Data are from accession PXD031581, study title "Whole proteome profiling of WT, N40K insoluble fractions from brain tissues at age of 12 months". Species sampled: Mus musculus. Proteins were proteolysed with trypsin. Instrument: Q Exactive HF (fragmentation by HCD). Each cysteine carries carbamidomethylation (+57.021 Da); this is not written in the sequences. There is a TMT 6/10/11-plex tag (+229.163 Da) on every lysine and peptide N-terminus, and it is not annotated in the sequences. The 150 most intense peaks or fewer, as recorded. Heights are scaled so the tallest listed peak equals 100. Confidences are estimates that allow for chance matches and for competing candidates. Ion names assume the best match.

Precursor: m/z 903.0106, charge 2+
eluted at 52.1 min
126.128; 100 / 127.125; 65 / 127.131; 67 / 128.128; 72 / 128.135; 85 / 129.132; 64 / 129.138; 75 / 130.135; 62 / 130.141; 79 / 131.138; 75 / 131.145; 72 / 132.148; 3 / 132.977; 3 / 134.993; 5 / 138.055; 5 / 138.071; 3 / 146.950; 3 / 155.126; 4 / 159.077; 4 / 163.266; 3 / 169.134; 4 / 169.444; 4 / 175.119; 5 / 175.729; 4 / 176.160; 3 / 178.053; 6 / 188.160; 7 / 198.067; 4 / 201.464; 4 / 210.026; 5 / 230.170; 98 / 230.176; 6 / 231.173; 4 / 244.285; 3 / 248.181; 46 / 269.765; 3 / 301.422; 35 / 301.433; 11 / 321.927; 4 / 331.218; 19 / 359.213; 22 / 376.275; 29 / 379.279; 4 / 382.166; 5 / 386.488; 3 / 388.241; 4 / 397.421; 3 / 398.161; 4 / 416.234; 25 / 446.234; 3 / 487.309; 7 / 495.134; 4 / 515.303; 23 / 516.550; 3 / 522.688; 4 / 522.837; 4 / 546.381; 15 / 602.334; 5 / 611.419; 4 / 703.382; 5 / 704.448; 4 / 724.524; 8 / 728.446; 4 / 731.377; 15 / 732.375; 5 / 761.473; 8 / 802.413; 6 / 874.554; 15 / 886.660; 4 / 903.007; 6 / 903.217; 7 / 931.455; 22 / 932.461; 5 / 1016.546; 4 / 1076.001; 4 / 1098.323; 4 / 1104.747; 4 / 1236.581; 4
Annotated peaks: 126.128 [reporter] | 127.125 [reporter] | 127.131 [reporter] | 128.128 [reporter] | 128.135 [reporter] | 129.132 [reporter] | 129.138 [reporter] | 130.135 [reporter] | 130.141 [reporter] | 131.138 [reporter] | 131.145 [reporter] | 132.148 [reporter 13C] | 230.170 [tag ion] | 231.173 [tag ion 13C] | 331.218 [a1] | 359.213 [b1] | 376.275 [y1] | 388.241 [a2] | 416.234 [b2] | 487.309 [a3] | 515.303 [b3] | 546.381 [y3] | 602.334 [b4] | 703.382 [a5] | 704.448 [y5] | 731.377 [b5] | 732.375 [b5 13C] | 761.473 [y6] | 802.413 [b6] | 874.554 [y7] | 903.007 [parent^2] | 931.455 [b7] | 932.461 [b7 13C]
Putative IDs:
- EGVSEAELGGTGLK 99%
Mods: only the fixed ones; Formula: C72[13C]8H135N17[15N]2O27; Share of listed intensity explained: 81%; Bonds covered: 11 of 13; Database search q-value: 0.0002; Source protein: Microtubule cross-linking factor 2 (Mtcl2, E1U8D0); Protein positions: 1143-1156